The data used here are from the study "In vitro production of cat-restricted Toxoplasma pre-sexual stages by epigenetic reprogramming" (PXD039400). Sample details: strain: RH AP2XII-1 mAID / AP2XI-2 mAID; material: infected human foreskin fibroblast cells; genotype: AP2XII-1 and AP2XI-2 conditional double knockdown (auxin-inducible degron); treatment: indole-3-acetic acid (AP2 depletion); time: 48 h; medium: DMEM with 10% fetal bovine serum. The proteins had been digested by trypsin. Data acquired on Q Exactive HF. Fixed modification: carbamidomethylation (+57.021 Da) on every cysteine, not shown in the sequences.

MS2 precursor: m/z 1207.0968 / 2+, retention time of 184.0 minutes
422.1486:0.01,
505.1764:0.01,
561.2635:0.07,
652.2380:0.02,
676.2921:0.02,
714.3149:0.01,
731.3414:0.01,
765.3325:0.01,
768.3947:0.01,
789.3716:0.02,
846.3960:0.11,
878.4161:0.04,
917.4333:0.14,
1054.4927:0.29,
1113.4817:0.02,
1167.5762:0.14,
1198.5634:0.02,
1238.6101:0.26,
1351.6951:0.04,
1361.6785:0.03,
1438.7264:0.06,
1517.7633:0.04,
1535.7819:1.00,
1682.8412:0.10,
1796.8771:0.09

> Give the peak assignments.
561.2635 y4, 676.2921 y5, 789.3716 y6, 846.3960 y7, 917.4333 y8, 1054.4927 y9, 1167.5762 y10, 1238.6101 y11, 1351.6951 y12, 1438.7264 y13, 1535.7819 y14, 768.3947 y14^2, 1682.8412 y15, 1796.8771 y16, 731.3414 b6, 878.4161 b7, 1517.7633 y14-18, 714.3149 b6-17, 422.1486 internal CNF

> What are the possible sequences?
- LLTECNFPSIAIHAGLDQEER, secure

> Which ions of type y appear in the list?
y4, y5, y6, y7, y8, y9, y10, y11, y12, y13, y14, y15 and y16.

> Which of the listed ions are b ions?
b6 and b7.

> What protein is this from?
RNA helicase (BN1205_037430, B9Q0C6, Toxoplasma gondii), residues 314 to 334.

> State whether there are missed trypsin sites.
Missed sites: 0.